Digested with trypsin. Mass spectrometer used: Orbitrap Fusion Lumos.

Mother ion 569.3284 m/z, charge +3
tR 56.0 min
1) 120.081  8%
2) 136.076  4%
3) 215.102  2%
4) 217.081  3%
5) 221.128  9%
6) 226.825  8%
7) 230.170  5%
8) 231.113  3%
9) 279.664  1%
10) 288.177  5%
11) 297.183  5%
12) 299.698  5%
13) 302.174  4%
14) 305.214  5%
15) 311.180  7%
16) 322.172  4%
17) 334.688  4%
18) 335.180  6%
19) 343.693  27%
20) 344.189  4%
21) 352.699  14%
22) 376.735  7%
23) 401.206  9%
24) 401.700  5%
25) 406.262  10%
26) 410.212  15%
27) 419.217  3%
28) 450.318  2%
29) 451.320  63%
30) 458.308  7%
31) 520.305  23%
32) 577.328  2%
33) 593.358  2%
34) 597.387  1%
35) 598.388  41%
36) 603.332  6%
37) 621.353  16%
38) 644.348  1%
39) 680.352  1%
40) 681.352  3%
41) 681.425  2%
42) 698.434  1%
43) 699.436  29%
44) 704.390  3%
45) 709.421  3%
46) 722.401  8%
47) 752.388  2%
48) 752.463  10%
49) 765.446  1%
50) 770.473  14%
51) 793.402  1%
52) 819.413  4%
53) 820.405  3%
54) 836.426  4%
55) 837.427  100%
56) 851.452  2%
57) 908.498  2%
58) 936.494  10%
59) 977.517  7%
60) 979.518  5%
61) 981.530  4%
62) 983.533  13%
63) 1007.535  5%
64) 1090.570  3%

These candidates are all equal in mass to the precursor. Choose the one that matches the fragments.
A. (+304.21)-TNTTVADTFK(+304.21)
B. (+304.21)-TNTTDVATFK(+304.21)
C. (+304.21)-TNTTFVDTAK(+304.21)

B fits best.

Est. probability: 90%
Ions assigned:
120.08  imm F
215.10  int. DV
217.08  int. TD
299.70  y2(2+)
305.21  tag ion
376.74  y4-18(2+)
406.26  b1
451.32  y1
520.31  b2
593.36  a3
598.39  y2
621.35  b3
681.43  y3-18
699.44  y3
704.39  b4-18
722.40  b4
752.46  y4-18
770.47  y4
819.41  b5-18
820.41  b5-17
837.43  b5
908.50  a6
936.49  b6
1007.54  b7
1090.57  b8-18